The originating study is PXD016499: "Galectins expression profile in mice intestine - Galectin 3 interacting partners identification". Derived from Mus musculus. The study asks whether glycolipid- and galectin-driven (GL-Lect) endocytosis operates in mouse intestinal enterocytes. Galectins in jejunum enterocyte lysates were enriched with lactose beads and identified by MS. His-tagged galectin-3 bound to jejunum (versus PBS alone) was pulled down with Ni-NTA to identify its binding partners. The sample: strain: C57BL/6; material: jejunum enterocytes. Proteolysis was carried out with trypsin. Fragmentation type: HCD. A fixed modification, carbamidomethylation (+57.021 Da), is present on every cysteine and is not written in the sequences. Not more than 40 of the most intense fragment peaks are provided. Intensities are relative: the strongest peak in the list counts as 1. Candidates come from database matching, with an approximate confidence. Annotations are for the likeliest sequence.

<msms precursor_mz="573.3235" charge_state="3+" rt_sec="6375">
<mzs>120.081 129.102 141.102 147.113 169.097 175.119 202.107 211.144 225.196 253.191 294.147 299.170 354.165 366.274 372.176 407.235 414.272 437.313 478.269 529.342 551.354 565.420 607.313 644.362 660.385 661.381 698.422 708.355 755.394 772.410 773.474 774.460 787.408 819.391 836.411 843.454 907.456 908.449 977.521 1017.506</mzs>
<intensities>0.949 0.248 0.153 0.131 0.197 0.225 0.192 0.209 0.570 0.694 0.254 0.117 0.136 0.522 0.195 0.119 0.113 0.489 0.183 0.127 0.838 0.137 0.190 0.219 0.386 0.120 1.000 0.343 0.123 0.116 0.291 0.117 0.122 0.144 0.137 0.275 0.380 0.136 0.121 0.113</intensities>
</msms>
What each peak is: 147.113 = y1 +K | 294.147 = y2 +M[Oxidation] | 407.235 = y3 +L | 478.269 = y4 +A | 607.313 = y5 +E | 708.355 = y6 +T | 836.411 = y7 +Q | 907.456 = y8 +A | 253.191 = b2 +[Delta:H(2)C(2)]-IL | 366.274 = b3 +L | 437.313 = b4 +A | 551.354 = b5 +N | 698.422 = b6 +F | 129.102 = y1-H2O | 414.272 = y4-CH4SO | 644.362 = y6-CH4SO | 819.391 = y7-NH3 | 843.454 = y8-CH4SO | 225.196 = a2 | 299.170 = int(LAN) | 120.081 = imm(F)
ID: [Delta:H(2)C(2)]-ILLANFLAQTEALM[Oxidation]K (probable, 90%)
Matched intensity: 71%
Cleavages seen: 13 of 14
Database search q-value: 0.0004
Precursor neutral mass: 1716.949 Da